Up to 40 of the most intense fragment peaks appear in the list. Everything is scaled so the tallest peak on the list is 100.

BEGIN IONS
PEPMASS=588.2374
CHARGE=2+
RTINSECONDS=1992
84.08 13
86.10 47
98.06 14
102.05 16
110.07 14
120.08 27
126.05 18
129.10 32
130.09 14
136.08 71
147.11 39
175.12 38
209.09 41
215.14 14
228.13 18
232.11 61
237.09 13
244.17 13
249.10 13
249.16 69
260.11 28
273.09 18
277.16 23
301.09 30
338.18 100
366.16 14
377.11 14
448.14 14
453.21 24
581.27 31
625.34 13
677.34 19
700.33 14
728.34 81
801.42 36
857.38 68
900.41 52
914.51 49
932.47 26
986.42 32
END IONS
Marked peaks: 175.12: y1 +R, 338.18: y2 +Y, 453.21: y3 +D, 581.27: y4 +Q, 728.34: y5 +F, 857.38: y6 +E, 986.42: y7 +E, 448.14: b3 +[+42.0106]-M[+15.9949]EE, 301.09: b2-H2O, 102.05: E immonium, 120.08: F immonium, 136.08: Y immonium
Call: [+42.0106]-M[+15.9949]EEFQDYR
P(correct): 0.99
Formula: C50H70N12O19S
Cleavages seen: 7 of 7
Precursor neutral mass: 1174.460 Da

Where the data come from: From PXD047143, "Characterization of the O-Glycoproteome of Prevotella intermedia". The sample was obtained from Prevotella intermedia ATCC 25611 = DSM 20706. The protein sample was treated with trypsin for digestion. Run on Orbitrap Fusion Lumos.